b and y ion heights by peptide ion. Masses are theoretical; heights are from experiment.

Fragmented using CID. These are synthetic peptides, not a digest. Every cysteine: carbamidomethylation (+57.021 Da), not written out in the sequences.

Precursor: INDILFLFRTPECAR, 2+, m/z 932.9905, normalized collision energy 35
343.161:6 <b3>
406.187:6 <y3>
445.219:1 <y7++>
456.245:2 <b4>
518.753:1 <y8++>
535.229:1 <y4>
569.329:1 <b5>
575.295:2 <y9++>
617.353:1 <b10++>
632.282:9 <y5>
648.830:2 <y10++>
705.372:2 <y11++>
716.398:5 <b6>
730.401:1 <b12++>
733.330:10 <y6>
761.914:100 <y12++>
819.427:10 <y13++>
829.482:3 <b7>
876.448:2 <y14++>
889.431:3 <y7>
976.550:4 <b8>
1036.499:1 <y8>
1132.651:16 <b9>
1149.583:1 <y9>
1233.699:4 <b10>
1296.652:2 <y10>
1330.752:1 <b11>
1409.736:1 <y11>
1459.794:8 <b12>
1522.820:1 <y12>
1619.825:1 <b13>
1637.847:1 <y13>
1690.862:4 <b14>

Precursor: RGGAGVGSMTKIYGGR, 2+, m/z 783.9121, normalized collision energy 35
232.140:1 <y2>
271.151:3 <b3>
289.162:7 <y3>
342.188:6 <b4>
387.190:2 <b9++>
399.210:8 <b5>
437.714:2 <b10++>
452.225:30 <y4>
463.250:2 <y8++>
498.278:20 <b6>
535.277:7 <y10++>
555.300:17 <b7>
558.303:31 <b12++>
565.309:38 <y5>
584.811:3 <y11++>
613.322:9 <y12++>
639.835:18 <b13++>
642.332:22 <b8>
648.840:5 <y13++>
668.346:8 <b14++>
677.351:18 <y14++>
693.404:25 <y6>
696.856:15 <b15++>
705.862:58 <y15++>
773.372:20 <b9>
794.452:16 <y7>
874.420:58 <b10>
925.492:20 <y8>
1002.515:61 <b11>
1012.524:21 <y9>
1069.546:62 <y10>
1115.599:52 <b12>
1168.614:14 <y11>
1225.636:18 <y12>
1278.662:14 <b13>
1296.673:8 <y13>
1335.684:7 <b14>
1353.694:37 <y14>
1392.705:60 <b15>
1410.716:100 <y15>

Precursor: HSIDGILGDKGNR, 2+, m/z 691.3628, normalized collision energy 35
225.098:18 <b2>
289.162:2 <y2>
312.161:2 <b6++>
338.182:5 <b3>
346.183:9 <y3>
380.209:2 <y7++>
397.214:1 <b8++>
453.209:56 <b4>
465.262:7 <y9++>
474.278:100 <y4>
510.231:5 <b5>
522.775:4 <y10++>
547.285:2 <b11++>
579.317:12 <y11++>
589.305:6 <y5>
604.307:4 <b12++>
623.315:76 <b6>
646.327:46 <y6>
736.399:21 <b7>
759.411:40 <y7>
793.420:27 <b8>
872.495:7 <y8>
908.447:59 <b9>
929.516:92 <y9>
1036.542:5 <b10>
1044.543:29 <y10>
1093.564:1 <b11>
1157.627:33 <y11>
1207.607:5 <b12>
1244.659:10 <y12>

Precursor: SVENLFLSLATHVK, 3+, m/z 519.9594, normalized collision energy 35
147.113:1 <y1>
187.108:52 <b2>
192.124:1 <y3++>
242.648:1 <y4++>
246.181:3 <y2>
278.166:1 <y5++>
316.150:6 <b3>
334.708:2 <y6++>
378.224:8 <y7++>
383.240:3 <y3>
430.193:2 <b4>
434.766:7 <y8++>
484.288:14 <y4>
508.300:21 <y9++>
543.277:6 <b5>
555.325:18 <y5>
564.842:13 <y10++>
621.864:100 <y11++>
656.848:3 <b12++>
668.409:11 <y6>
690.346:4 <b6>
706.383:5 <b13++>
735.919:10 <y13++>
755.441:14 <y7>
803.430:2 <b7>
868.525:5 <y8>
890.462:3 <b8>
1003.546:1 <b9>
1015.594:3 <y9>
1074.583:1 <b10>
1128.678:1 <y10>
1312.690:1 <b12>

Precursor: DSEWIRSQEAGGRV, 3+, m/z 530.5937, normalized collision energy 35
166.108:1 <y3++>
194.619:1 <y4++>
203.066:3 <b2>
230.137:2 <y5++>
274.187:1 <y2>
294.659:1 <y6++>
331.209:4 <y3>
332.109:6 <b3>
388.230:31 <y4>
394.190:3 <b6++>
402.204:7 <y8++>
437.706:4 <b7++>
459.267:30 <y5>
480.254:81 <y9++>
501.736:9 <b8++>
518.188:15 <b4>
536.797:40 <y10++>
566.257:27 <b9++>
588.310:18 <y6>
601.775:27 <b10++>
629.836:100 <y11++>
630.286:100 <b11++>
631.272:30 <b5>
694.357:35 <y12++>
716.369:2 <y7>
736.847:2 <b13++>
787.373:4 <b6>
803.401:7 <y8>
874.405:6 <b7>
959.502:1 <y9>
1002.464:2 <b8>
1072.586:1 <y10>
1131.506:1 <b9>

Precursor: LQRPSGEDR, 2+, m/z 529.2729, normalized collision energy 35
175.119:30 <y1>
242.150:6 <b2>
248.156:1 <b4++>
282.125:1 <y5++>
290.146:19 <y2>
320.182:1 <b6++>
330.651:1 <y6++>
398.251:26 <b3>
408.702:5 <y7++>
419.188:2 <y3>
472.731:17 <y8++>
476.210:9 <y4>
495.304:8 <b4>
563.242:5 <y5>
582.336:3 <b5>
639.357:5 <b6>
660.295:51 <y6>
768.400:30 <b7>
883.427:100 <b8>
944.454:1 <y8>

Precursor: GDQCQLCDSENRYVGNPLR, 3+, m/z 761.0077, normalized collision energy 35
250.153:1 <y4++>
278.664:1 <y5++>
288.203:1 <y2>
301.114:3 <b3>
328.198:1 <y6++>
385.256:4 <y3>
461.145:7 <b4>
487.780:6 <y8++>
499.299:3 <y4>
544.802:13 <y9++>
556.320:35 <y5>
589.203:9 <b5>
609.323:9 <y10++>
652.839:30 <y11++>
655.389:14 <y6>
702.288:18 <b6>
710.352:36 <y12++>
732.286:6 <b12++>
790.368:100 <y13++>
818.452:8 <y7>
846.910:79 <y14++>
862.318:5 <b7>
863.351:19 <b14++>
891.862:2 <b15++>
910.939:56 <y15++>
948.884:2 <b16++>
974.553:2 <y8>
977.345:5 <b8>
1053.952:1 <b18++>
1054.984:6 <y17++>
1064.377:2 <b9>
1088.596:1 <y9>
1112.497:1 <y18++>
1193.420:2 <b10>
1217.639:1 <y10>
1304.671:1 <y11>
1307.463:1 <b11>
1463.564:1 <b12>